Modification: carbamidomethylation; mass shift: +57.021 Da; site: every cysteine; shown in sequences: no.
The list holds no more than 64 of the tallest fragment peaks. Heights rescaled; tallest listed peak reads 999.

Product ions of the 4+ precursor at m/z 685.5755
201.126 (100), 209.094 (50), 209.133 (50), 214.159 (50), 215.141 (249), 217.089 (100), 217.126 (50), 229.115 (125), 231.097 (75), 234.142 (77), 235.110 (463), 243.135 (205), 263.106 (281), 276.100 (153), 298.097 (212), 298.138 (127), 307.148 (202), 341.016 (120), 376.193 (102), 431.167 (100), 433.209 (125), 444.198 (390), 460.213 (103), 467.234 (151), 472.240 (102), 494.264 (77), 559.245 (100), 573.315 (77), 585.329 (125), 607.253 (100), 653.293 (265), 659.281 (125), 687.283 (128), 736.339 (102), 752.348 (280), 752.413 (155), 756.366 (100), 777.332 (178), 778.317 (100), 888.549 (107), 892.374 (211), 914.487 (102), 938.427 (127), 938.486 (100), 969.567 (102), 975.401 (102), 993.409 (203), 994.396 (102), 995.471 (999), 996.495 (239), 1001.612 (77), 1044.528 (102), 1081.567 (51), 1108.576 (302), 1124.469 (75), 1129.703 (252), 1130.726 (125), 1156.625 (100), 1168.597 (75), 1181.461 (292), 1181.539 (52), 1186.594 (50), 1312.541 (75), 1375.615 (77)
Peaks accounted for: 444.198 -> y3, 1181.461 -> y10, 215.141 -> a2, 892.374 -> y7, 243.135 -> b2, 993.409 -> y8, 307.148 -> y2, 777.332 -> y6, 276.100 -> SMG internal, 472.240 -> DLKD internal, 975.401 -> y8-H2O, 1156.625 -> b10, 1124.469 -> y9
Match: LEESLDLKDLLASMGMTDAFDHCK (90%)
Modified residues: only the fixed ones | Molecular formula: C116H187N29O41S3 | Matched intensity: 25% | Neutral mass: 2738.273 Da | Order not shown by the fragments: L1-E2, E3-L10, L11-M14, A19-D21, C23-K24

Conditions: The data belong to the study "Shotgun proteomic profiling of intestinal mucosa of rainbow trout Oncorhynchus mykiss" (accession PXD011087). Sample: Oncorhynchus mykiss. Conditions of this sample: material: posterior intestinal mucosa; treatment: Yersinia ruckeri biotype 1 (CSF007-82) bath exposure; time: 3 days post exposure; extract: FASP tryptic digest. The sample was digested using trypsin. The mass spectrometer was TripleTOF 5600.